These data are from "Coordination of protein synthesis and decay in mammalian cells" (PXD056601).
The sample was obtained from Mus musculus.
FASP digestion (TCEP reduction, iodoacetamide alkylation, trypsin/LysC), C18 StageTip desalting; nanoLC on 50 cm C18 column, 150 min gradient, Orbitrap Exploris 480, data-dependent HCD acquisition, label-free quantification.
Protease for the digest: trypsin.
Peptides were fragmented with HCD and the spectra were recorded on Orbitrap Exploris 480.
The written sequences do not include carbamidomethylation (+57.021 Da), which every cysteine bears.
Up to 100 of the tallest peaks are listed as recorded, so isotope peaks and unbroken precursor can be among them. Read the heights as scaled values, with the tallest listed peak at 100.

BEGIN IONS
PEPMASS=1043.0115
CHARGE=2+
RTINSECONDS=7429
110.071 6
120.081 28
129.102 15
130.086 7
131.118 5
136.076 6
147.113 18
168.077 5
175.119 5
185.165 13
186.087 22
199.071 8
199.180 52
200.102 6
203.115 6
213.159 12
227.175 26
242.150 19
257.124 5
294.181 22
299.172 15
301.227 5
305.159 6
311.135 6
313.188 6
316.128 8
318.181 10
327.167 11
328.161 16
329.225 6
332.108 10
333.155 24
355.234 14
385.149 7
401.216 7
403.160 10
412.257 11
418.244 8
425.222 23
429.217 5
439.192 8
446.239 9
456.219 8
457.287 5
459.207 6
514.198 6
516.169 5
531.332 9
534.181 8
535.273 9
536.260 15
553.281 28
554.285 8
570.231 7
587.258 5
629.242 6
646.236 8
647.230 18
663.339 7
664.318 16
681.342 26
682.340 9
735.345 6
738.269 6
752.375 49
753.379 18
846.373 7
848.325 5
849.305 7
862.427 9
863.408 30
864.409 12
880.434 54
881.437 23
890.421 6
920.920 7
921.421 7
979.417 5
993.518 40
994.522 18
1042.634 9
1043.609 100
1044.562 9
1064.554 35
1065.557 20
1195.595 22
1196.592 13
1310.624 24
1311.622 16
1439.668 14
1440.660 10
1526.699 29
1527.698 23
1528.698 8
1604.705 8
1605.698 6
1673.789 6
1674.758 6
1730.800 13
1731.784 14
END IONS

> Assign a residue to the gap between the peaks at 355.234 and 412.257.
It works out to 57.023, which fits glycine (G) (residue mass 57.021).

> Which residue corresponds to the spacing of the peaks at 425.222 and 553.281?
The residue mass of glutamine (Q) is 128.059, which matches the gap of 128.059.

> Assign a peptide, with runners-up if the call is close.
LLQGFSEDMAIQAQQMFK (99%)

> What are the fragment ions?
y7 880.434
a2 199.180
y6 752.375
y8 993.518
y9 1064.554
y7-NH3 863.408
y13 1526.699
Imm-F 120.081
y4 553.281
b2 227.175
y5 681.342
y11 1310.624
internal-QGF 333.155
y13 isotope 1527.698
y7 isotope 881.437
y3 425.222
y10 1195.595
internal-QG 186.087
y2 294.181
y9 isotope 1065.557
internal-LQ 242.150
y8 isotope 994.522
y6 isotope 753.379
y1 147.113
internal-QAQ 328.161
y5-NH3 664.318
y11 isotope 1311.622
internal-LQG 299.172
y1-H2O 129.102
y4-NH3 536.260
y12 1439.668
b3 355.234
y10 isotope 1196.592
y15 1730.800
y7-NH3 isotope 864.409
b4 412.257
y12 isotope 1440.660
internal-SED 332.108
y5 isotope 682.340
internal-LQGF 446.239
y4-H2O 535.273
a8 862.427
y13 2nd isotope 1528.698
y4 isotope 554.285
internal-QAQQ 456.219
y1-NH3 130.086
y16-H2O++ isotope 921.421
y16-H2O++ 920.920
b8 890.421
internal-AIQ 313.188
y6-NH3 735.345
internal-QA 200.102
internal-QQ 257.124

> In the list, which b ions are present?
b2, b3, b4 and b8.